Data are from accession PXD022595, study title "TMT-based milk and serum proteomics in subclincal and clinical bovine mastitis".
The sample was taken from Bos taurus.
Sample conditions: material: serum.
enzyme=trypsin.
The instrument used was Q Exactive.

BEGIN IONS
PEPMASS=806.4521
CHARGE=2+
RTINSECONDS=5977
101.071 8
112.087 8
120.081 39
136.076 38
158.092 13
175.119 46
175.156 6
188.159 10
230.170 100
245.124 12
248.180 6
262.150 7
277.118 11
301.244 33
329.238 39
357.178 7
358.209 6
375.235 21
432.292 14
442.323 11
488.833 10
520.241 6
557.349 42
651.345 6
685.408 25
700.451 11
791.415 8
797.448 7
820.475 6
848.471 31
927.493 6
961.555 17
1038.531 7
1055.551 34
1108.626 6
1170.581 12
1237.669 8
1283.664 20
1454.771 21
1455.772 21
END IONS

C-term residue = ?
R, arginine.

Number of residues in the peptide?
11 residues.

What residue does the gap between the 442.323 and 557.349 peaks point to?
A gap of 115.026 fits aspartate (D), residue mass 115.027.

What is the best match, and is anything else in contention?
[TMT6plex]-VLDQYIFELSR
Confidence in the match: 0.99
Alternatives: none in contention

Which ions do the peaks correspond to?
[(175.119, "y1"), (262.150, "y2"), (375.235, "y3"), (651.345, "y5"), (927.493, "y7"), (1055.551, "y8"), (1170.581, "y9"), (1283.664, "y10"), (329.238, "b1"), (442.323, "b2"), (557.349, "b3"), (685.408, "b4"), (848.471, "b5"), (961.555, "b6"), (1108.626, "b7"), (1237.669, "b8"), (158.092, "y1-NH3"), (245.124, "y2-NH3"), (358.209, "y3-NH3"), (1038.531, "y8-NH3"), (301.244, "a1"), (820.475, "a5"), (797.448, "precursor-H2O^2"), (277.118, "int(FE)"), (357.178, "int(LDQ)"), (520.241, "int(LDQY)"), (101.071, "imm Q"), (112.087, "imm R-NH3"), (120.081, "imm F"), (136.076, "imm Y"), (230.170, "whole tag")]

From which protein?
Vitamin D-binding protein (GC, Q3MHN5), residues 341 to 351; number of other genes with the same peptide: 1.